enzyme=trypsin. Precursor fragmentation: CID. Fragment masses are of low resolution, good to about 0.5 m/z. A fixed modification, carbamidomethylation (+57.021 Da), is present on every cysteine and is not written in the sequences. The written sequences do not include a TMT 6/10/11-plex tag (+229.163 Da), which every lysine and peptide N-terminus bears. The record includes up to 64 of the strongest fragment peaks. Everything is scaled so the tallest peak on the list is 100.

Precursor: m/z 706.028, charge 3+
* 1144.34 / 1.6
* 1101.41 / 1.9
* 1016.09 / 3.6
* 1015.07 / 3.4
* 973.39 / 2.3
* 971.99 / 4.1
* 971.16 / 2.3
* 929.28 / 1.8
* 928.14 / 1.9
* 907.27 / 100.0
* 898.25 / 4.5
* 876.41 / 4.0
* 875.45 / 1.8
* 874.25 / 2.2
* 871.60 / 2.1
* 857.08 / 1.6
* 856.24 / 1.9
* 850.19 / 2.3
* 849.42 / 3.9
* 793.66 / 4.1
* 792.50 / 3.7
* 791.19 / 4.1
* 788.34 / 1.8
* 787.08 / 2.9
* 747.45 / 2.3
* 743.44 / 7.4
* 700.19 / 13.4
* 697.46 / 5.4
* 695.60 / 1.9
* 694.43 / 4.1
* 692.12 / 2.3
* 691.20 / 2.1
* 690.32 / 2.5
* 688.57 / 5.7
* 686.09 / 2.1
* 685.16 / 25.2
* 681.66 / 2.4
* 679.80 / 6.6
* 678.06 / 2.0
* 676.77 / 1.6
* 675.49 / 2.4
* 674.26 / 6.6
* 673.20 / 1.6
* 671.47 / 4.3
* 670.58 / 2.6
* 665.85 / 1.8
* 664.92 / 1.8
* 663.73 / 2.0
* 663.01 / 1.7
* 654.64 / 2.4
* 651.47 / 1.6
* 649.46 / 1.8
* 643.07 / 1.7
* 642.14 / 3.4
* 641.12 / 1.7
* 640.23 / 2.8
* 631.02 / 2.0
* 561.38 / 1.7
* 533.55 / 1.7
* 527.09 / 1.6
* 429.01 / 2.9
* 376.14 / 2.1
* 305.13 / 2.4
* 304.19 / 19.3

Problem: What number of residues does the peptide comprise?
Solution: A total of 16 residues.

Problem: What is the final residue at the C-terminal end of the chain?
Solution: It is arginine (R).

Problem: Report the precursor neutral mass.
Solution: With 1.00728 as the proton mass, (m/z − 1.00728) × 3 = 2115.062 Da.

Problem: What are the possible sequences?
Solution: APELFSVQSHCVIDER
Assignment confidence: confident, 99%

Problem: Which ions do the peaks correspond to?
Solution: 907.27 b14++; 304.19 y2; 700.19 p-H2O+++; 743.44 b11++; 791.19 y6; 849.42 b13++; 640.23 b4; 973.39 b7; 874.25 b6

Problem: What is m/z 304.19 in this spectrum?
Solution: The signal at m/z 304.19 is annotated y2: the last 2 residues (ER), charge 1+.

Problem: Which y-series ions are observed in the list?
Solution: y2 and y6.